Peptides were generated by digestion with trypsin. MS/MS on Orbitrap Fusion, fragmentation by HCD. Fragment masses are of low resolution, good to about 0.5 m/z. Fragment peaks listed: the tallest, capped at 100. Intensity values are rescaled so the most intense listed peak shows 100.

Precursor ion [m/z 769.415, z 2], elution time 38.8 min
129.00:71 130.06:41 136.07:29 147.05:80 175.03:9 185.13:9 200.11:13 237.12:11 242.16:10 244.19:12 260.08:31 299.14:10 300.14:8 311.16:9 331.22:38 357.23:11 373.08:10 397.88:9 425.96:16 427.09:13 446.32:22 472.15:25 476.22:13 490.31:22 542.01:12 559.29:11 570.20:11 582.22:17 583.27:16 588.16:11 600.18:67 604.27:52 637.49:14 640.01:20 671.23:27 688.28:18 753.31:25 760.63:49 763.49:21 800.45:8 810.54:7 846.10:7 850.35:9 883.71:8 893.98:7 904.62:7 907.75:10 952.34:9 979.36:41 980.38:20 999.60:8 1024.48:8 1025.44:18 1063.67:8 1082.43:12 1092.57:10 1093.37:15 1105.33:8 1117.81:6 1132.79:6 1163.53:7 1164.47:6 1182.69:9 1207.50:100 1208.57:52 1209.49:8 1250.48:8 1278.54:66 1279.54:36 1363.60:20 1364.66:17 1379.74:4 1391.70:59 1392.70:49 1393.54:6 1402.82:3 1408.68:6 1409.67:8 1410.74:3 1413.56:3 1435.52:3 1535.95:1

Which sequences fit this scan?
YTTRLQSEIDALK (prob. 0.99)

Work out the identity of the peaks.
y(1)-H2O = 129.00, y(1) = 147.05, a(2) = 237.12, y(2)-H2O = 242.16, y(2) = 260.08, y(3) = 331.22, y(4) = 446.32, b(8)^2 = 490.31, y(5) = 559.29, b(10)^2 = 604.27, y(11)^2 = 637.49, b(11)^2 = 640.01, y(6)-NH3 = 671.23, y(6) = 688.28, precursor-H2O^2 = 760.63, b(6) = 763.49, b(7) = 850.35, b(8) = 979.36, b(8) iso1 = 980.38, y(9)-NH3 = 999.60, b(9) = 1092.57, b(10) = 1207.50, b(10) iso1 = 1208.57, b(11) = 1278.54, b(11) iso1 = 1279.54, b(12) = 1391.70, b(12) iso1 = 1392.70

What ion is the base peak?
m/z 1207.50 is b(10): the first 10 residues (YTTRLQSEID), charge 1+.

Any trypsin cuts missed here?
1, on the C-terminal side of R4.